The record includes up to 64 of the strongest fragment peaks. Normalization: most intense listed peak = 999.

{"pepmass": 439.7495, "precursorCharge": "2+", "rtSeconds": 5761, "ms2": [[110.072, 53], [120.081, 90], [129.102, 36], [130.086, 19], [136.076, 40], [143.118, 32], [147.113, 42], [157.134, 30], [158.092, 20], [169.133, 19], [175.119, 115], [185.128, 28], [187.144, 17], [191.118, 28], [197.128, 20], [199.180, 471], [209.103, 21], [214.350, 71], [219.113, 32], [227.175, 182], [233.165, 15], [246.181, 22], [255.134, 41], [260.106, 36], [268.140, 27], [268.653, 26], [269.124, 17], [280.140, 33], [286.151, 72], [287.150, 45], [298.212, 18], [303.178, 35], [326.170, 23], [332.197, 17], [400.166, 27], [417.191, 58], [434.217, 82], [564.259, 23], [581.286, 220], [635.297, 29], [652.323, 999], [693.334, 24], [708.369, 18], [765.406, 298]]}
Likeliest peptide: ILAFMQR
Assignment confidence: 99%
PTMs: none
Calculated monoisotopic mass: 877.4844 Da
Precursor error: +0.1 ppm
Neutral mass: 877.484 Da
Residues whose order the peaks leave open: none
Ions assigned: y5 = 652.32, a2 = 199.18, y6 = 765.41, y4 = 581.29, b2 = 227.18, y1 = 175.12, F immonium = 120.08, y3 = 434.22, y2-NH3 = 286.15, y3-NH3 = 417.19, internal MQ = 260.11, y2 = 303.18, internal AF = 219.11, internal LA-CO = 157.13, y5-NH3 = 635.30, internal AF-CO = 191.12, internal LA = 185.13, y4-NH3 = 564.26, y1-NH3 = 158.09, b3 = 298.21, internal LAF = 332.20

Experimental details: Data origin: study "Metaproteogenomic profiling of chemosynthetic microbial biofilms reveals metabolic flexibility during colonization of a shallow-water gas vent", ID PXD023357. The sample: organism: microbial mat metagenome (Epsilon- and Gammaproteobacteria); material: filamentous microbial biofilm; setting: shallow-water marine gas vent, about 3 m depth; extract: total protein, Laemmli buffer and urea, in-gel trypsin digest; method: label-free nanoLC-MS/MS, C18, Q Exactive HF, data-dependent acquisition. For digestion, trypsin was used.